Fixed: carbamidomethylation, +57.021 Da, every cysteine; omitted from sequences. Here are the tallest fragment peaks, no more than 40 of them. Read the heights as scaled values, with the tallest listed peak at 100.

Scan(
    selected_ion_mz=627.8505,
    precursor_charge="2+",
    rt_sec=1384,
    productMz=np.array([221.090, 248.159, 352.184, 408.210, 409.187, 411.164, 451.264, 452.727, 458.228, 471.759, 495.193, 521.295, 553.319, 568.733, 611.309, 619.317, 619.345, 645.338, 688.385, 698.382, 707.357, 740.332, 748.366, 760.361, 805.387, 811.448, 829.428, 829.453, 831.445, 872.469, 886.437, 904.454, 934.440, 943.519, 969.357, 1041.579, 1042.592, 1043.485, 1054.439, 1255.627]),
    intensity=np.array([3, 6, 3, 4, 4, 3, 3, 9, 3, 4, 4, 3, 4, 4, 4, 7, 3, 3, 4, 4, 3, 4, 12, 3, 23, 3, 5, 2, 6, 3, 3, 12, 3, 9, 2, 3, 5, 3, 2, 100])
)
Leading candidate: VNVLFEHIQR
Confidence: probable
Calculated monoisotopic mass: 1253.6881 Da | Matched intensity: 6% | Bond coverage: 4 of 9 | Precursor neutral mass: 1253.686 Da
Peak identities: 553.319 is y4 | 829.428 is y6 +FE | 471.759 is y7++ +L | 1041.579 is y8 +V | 521.295 is y8++

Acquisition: Source species: Nicotiana benthamiana. Experimental condition: material: leaf; treatment: TurboID-EYFP-p14 (bait); extract: streptavidin enrichment of biotinylated proteins; dose: 200 µM biotin; time: 40 h post-infiltration plus 6 h biotin; method: timsTOF Pro 2, DDA. Protease: trypsin.